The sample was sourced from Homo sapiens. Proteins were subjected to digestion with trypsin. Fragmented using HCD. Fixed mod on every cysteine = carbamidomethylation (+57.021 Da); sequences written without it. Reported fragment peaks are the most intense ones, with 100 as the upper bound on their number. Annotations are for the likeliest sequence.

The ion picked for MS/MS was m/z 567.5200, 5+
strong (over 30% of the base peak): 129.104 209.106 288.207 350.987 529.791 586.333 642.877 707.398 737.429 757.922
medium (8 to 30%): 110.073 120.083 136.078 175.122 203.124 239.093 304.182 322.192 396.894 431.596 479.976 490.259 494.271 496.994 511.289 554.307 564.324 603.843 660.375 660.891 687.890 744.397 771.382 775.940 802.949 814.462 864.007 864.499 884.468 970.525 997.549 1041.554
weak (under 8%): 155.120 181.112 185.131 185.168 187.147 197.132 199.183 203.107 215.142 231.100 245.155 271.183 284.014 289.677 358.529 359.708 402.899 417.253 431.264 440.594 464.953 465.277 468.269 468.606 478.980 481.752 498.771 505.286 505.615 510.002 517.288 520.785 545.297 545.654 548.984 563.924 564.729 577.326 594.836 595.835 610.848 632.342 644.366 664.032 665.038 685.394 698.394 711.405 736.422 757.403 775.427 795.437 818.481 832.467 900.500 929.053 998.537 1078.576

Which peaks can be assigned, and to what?
y1 at 175.122 | y2 at 288.207 | y3 at 417.253 | y6 at 744.397 | y7 at 900.500 | y8 2+ at 494.271 | y9 2+ at 529.791 | y10 2+ at 586.333 | y11 2+ at 642.877 | y12 2+ at 707.398 | y13 2+ at 757.922 | y13 3+ at 505.615 | y14 2+ at 814.462 | y15 2+ at 864.007 | y22 3+ at 795.437 | b2 at 209.106 | b3 at 322.192 | b6 2+ at 289.677 | b8 at 736.422 | b10 2+ at 490.259 | b11 2+ at 554.307 | b12 2+ at 603.843 | b12 3+ at 402.899 | b13 2+ at 660.375 | b13 3+ at 440.594 | b15 2+ at 775.427 | b15 3+ at 517.288 | y2-NH3 at 271.183 | y9-NH3 at 1041.554 | y9-H2O 2+ at 520.785 | y10-H2O 2+ at 577.326 | y12-H2O 2+ at 698.394 | b3-H2O at 304.182 | b5-H2O 2+ at 245.155 | b8-H2O 2+ at 359.708 | b9-H2O at 832.467 | b10-NH3 2+ at 481.752 | b11-H2O 2+ at 545.297 | b12-H2O 2+ at 594.836 | a2 at 181.112 | precursor-H2O 5+ at 563.924 | internal AL at 185.131 | internal LT-CO at 187.147 | internal LT-H2O at 197.132 | internal TE-CO at 203.107 | internal LT at 215.142 | internal TE at 231.100 | H immonium at 110.073

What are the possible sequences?
HALKGAGTNEKVLTEIIASRTPEELR, 99%

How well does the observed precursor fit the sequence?
The mass error is +6.3 ppm, as the calculated m/z is 567.5164.